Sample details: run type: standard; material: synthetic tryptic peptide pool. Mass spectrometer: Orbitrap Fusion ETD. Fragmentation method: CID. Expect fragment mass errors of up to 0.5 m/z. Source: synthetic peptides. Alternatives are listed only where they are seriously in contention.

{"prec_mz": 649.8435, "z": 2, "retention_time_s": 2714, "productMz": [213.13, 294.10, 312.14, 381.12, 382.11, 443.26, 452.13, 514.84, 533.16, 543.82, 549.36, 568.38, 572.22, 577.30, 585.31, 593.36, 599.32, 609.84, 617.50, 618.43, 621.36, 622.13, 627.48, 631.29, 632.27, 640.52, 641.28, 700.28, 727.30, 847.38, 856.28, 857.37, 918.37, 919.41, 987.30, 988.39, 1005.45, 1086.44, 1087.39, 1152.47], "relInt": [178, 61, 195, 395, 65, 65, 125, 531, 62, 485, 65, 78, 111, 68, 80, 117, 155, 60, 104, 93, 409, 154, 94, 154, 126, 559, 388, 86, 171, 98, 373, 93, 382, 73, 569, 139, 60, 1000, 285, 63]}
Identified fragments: b2 = 213.13, b3 = 312.14, y3 = 381.12, y3+i = 382.11, b4 = 443.26, y4 = 452.13, y9^2 = 543.82, b5 = 572.22, y10^2 = 593.36, y5 = 599.32, precursor-H2O^2 = 640.52, b6 = 700.28, y6 = 727.30, b7 = 847.38, y7 = 856.28, y7+i = 857.37, b8 = 918.37, b8+i = 919.41, y8 = 987.30, b9 = 1005.45, y9 = 1086.44, y9+i = 1087.39, b10 = 1152.47
Proposed peptides: {"LVVMEQFASFK": 0.99}
Formula: C61H95N13O16S
Mass error: -1.2 ppm
Share of listed intensity explained: 68%
Bond coverage: 10 of 10
Measured neutral mass: 1297.672 Da